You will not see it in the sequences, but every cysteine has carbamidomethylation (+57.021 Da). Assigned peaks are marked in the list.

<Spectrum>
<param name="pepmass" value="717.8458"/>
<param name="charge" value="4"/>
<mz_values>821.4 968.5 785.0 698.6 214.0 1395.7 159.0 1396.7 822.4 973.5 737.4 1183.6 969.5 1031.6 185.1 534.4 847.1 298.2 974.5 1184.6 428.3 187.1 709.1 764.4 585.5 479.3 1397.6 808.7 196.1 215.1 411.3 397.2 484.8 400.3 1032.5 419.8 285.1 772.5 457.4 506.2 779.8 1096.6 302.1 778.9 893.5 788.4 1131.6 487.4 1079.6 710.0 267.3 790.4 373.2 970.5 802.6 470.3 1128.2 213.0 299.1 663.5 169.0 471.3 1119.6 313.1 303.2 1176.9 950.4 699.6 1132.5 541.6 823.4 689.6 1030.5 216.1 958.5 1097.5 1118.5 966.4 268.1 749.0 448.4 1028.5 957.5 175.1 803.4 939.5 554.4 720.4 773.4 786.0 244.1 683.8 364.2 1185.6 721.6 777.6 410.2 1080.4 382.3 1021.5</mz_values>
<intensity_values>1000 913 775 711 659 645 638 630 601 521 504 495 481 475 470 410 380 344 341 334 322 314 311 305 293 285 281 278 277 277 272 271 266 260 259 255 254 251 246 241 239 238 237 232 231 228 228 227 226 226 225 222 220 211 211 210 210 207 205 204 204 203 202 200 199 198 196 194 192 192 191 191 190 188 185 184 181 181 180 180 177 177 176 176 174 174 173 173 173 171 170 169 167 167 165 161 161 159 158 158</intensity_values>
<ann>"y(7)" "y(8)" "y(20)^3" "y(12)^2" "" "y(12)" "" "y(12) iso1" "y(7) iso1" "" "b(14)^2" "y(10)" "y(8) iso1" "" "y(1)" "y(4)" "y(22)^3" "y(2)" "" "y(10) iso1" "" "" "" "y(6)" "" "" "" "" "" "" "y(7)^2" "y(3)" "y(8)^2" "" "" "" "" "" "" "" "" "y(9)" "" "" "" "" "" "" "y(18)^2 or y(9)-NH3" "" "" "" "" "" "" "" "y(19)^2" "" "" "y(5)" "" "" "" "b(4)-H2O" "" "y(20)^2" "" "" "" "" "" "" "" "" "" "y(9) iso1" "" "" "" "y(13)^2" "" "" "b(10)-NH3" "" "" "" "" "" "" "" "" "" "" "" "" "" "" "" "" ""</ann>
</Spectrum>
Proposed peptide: GSSVDAPPR[+10.0083]PCHTTPDSQFGTEHVLR[+10.0083], probability 99%
Modifications: a heavy SILAC label on R9 and a heavy SILAC label on R26
Elemental formula: C108[13C]12H186N30[15N]8O41S
Precursor error: +0.6 ppm
Intensity explained: 41%
Bond coverage: 15 of 25
Protein match: Extended synaptotagmin-1 (ESYT1, Q9BSJ8)
Position in protein: 625-650
Species: Homo sapiens
Residues the ladder does not order: G1-V4, D5-A6, P8-T13, P15-D16

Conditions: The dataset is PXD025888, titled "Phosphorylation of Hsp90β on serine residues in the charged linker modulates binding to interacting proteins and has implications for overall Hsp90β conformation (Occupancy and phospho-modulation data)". Organism: Homo sapiens. These spectra were measured on Orbitrap Fusion. The fragment scans are low resolution (about ±0.5 m/z).